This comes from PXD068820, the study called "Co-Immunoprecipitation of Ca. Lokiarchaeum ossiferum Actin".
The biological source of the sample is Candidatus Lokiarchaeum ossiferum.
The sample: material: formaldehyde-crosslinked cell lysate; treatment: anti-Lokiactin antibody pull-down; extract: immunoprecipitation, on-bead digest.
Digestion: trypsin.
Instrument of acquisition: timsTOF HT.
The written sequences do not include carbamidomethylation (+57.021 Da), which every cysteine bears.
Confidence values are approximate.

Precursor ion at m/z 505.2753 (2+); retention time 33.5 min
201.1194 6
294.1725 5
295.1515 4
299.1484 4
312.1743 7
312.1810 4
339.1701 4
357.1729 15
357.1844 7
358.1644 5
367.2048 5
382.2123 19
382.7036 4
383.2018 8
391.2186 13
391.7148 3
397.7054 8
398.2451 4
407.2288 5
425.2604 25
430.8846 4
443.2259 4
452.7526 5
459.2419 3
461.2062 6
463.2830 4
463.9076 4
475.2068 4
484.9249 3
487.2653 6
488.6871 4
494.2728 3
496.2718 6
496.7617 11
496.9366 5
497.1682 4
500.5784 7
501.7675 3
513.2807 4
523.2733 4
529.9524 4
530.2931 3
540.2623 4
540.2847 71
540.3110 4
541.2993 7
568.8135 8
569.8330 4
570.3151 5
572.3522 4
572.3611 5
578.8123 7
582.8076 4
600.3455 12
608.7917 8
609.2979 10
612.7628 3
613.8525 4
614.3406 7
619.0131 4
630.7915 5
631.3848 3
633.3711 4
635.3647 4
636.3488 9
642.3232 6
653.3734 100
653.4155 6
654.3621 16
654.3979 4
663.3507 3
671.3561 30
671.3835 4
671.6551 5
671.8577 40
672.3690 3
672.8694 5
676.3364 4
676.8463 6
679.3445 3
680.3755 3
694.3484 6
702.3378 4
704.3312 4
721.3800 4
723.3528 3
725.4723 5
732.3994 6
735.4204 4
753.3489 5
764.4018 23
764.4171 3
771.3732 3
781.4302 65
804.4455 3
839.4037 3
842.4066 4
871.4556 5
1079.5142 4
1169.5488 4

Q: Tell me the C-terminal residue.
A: R, that is, arginine.

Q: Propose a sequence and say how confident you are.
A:
1. DLQIDLHR	0.99

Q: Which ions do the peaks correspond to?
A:
ion	m/z
a2	201.1194
y2-NH3	295.1515
y2	312.1810
b3-H2O	339.1701
b3	357.1729
y6-H2O++	382.2123
y6-NH3++	382.7036
y6++	391.2186
y3	425.2604
p-H2O++	496.2718
p-NH3++	496.7617
y4	540.2847
y5-H2O	635.3647
y5-NH3	636.3488
y5	653.3734
y6-NH3	764.4018
y6	781.4302
Probable second peptide in the scan: ARTGTIAAEYFANK, charge 3, m/z 504.93; its peaks: b5 487.2653, b6 600.3455, y5 642.3232, b7 671.3835, y7 842.4066, b9 871.4556